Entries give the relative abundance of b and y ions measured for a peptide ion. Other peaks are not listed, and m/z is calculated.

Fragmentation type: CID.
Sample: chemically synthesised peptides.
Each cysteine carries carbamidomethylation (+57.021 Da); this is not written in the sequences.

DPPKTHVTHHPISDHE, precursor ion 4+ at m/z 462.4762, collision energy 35
143.063; 1% [y2^2+]
148.060; 2% [y1]
200.577; 1% [y3^2+]
213.087; 3% [b2]
226.119; 1% [b6^3+]
244.093; 1% [y4^2+]
259.141; 1% [b7^3+]
270.145; 1% [b5^2+]
278.796; 1% [y7^3+]
285.119; 2% [y2]
310.140; 1% [b3]
338.674; 2% [b6^2+]
349.161; 33% [y6^2+]
358.165; 1% [y9^3+]
384.197; 2% [b10^3+]
388.208; 1% [b7^2+]
391.188; 6% [y10^3+]
400.146; 1% [y3]
416.548; 1% [b11^3+]
417.691; 4% [y7^2+]
436.874; 1% [y11^3+]
438.235; 1% [b4]
470.557; 2% [y12^3+]
483.253; 2% [b13^3+]
486.220; 2% [y8^2+]
487.178; 7% [y4]
507.262; 3% [b9^2+]
513.255; 4% [y13^3+]
521.595; 2% [b14^3+]
536.744; 11% [y9^2+]
539.282; 1% [b5]
545.606; 100% [y14^3+]
567.281; 7% [b15^3+]
575.791; 10% [b10^2+]
577.957; 4% [y15^3+]
586.278; 7% [y10^2+]
600.262; 2% [y5]
624.318; 1% [b11^2+]
676.341; 1% [b6]
697.315; 7% [y6]
705.331; 2% [y12^2+]
724.376; 2% [b13^2+]
781.889; 1% [b14^2+]
834.374; 1% [y7]
866.432; 1% [y15^2+]
1013.516; 1% [b9]
1072.481; 1% [y9]
1171.549; 1% [y10]

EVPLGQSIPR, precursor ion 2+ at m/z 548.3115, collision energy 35
175.119; 3% [y1]
229.118; 2% [b2]
272.172; 15% [y2]
326.171; 1% [b3]
329.188; 1% [y6^2+]
385.256; 3% [y3]
434.256; 100% [y8^2+]
439.255; 2% [b4]
472.288; 6% [y4]
483.790; 2% [y9^2+]
496.277; 3% [b5]
600.346; 1% [y5]
624.335; 1% [b6]
657.368; 4% [y6]
711.367; 1% [b7]
770.452; 1% [y7]
824.451; 3% [b8]
867.505; 9% [y8]
921.504; 1% [b9]
966.573; 1% [y9]

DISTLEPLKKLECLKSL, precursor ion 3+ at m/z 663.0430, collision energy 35
219.134; 1% [y2]
229.118; 3% [b2]
316.150; 1% [b3]
347.229; 1% [y3]
375.197; 1% [y6^2+]
417.198; 1% [b4]
431.739; 1% [y7^2+]
460.313; 1% [y4]
495.786; 1% [y8^2+]
499.282; 1% [b9^2+]
530.282; 1% [b5]
559.834; 1% [y9^2+]
563.329; 1% [b10^2+]
616.376; 1% [y10^2+]
619.871; 3% [b11^2+]
620.344; 4% [y5]
664.902; 1% [y11^2+]
684.393; 1% [b12^2+]
729.423; 9% [y12^2+]
749.386; 2% [y6]
756.377; 1% [b7]
764.408; 1% [b13^2+]
785.965; 13% [y13^2+]
820.950; 1% [b14^2+]
836.489; 15% [y14^2+]
862.470; 3% [y7]
869.461; 1% [b8]
880.005; 100% [y15^2+]
884.997; 16% [b15^2+]
928.514; 2% [b16^2+]
936.547; 1% [y16^2+]
990.565; 1% [y8]
997.556; 1% [b9]
1118.660; 1% [y9]
1125.651; 1% [b10]
1231.744; 1% [y10]
1238.735; 1% [b11]
1328.797; 1% [y11]
1367.778; 1% [b12]
1457.840; 1% [y12]
1527.809; 1% [b13]
1570.924; 1% [y13]
1640.893; 1% [b14]

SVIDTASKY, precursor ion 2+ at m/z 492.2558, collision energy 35
182.081; 59% [y1]
187.108; 31% [b2]
285.150; 1% [y5^2+]
300.192; 11% [b3]
310.176; 16% [y2]
397.208; 11% [y3]
399.206; 14% [y7^2+]
401.719; 32% [b8^2+]
415.219; 8% [b4]
448.740; 6% [y8^2+]
468.245; 17% [y4]
516.266; 5% [b5]
569.293; 15% [y5]
587.304; 11% [b6]
674.336; 19% [b7]
684.320; 38% [y6]
797.404; 98% [y7]
802.430; 100% [b8]

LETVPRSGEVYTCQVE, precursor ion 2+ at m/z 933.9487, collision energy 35
344.182; 3% [b3]
375.187; 1% [y3]
443.250; 2% [b4]
485.254; 1% [b9^2+]
534.788; 1% [b10^2+]
535.218; 7% [y4]
540.303; 1% [b5]
616.320; 3% [b11^2+]
636.266; 10% [y5]
664.301; 2% [y11^2+]
666.843; 3% [b12^2+]
696.404; 5% [b6]
712.827; 20% [y12^2+]
746.859; 11% [b13^2+]
762.362; 6% [y13^2+]
783.436; 6% [b7]
799.329; 15% [y6]
810.888; 30% [b14^2+]
812.885; 9% [y14^2+]
840.457; 3% [b8]
860.422; 100% [b15^2+]
877.407; 3% [y15^2+]
898.398; 9% [y7]
969.500; 10% [b9]
1027.440; 1% [y8]
1068.568; 32% [b10]
1084.462; 1% [y9]
1171.494; 2% [y10]
1231.632; 28% [b11]
1327.595; 2% [y11]
1332.679; 18% [b12]
1424.647; 26% [y12]
1492.710; 6% [b13]
1523.716; 1% [y13]
1620.769; 3% [b14]
1624.764; 1% [y14]
1719.837; 1% [b15]

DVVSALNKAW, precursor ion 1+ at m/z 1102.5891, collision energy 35
314.171; 1% [b3]
401.203; 1% [b4]
404.229; 3% [y3]
472.240; 3% [b5]
518.272; 7% [y4]
585.324; 17% [b6]
631.356; 4% [y5]
699.367; 7% [b7]
702.393; 3% [y6]
789.425; 6% [y7]
827.462; 9% [b8]
888.494; 4% [y8]
898.499; 100% [b9]
987.562; 5% [y9]

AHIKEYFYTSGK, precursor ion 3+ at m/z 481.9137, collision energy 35
146.087; 1% [y3^2+]
147.113; 1% [y1]
204.134; 2% [y2]
209.103; 35% [b2]
278.142; 5% [y5^2+]
290.166; 2% [b5^2+]
291.166; 6% [y3]
322.187; 13% [b3]
351.676; 6% [y6^2+]
371.698; 11% [b6^2+]
392.214; 32% [y4]
433.208; 4% [y7^2+]
445.232; 26% [b7^2+]
450.282; 5% [b4]
526.764; 8% [b8^2+]
555.277; 59% [y5]
561.777; 13% [y9^2+]
577.287; 3% [b9^2+]
579.325; 5% [b5]
618.319; 100% [y10^2+]
620.803; 2% [b10^2+]
649.314; 3% [b11^2+]
686.848; 4% [y11^2+]
702.346; 20% [y6]
742.388; 8% [b6]
865.409; 6% [y7]
889.457; 5% [b7]
994.452; 9% [y8]
1052.520; 1% [b8]
1122.547; 1% [y9]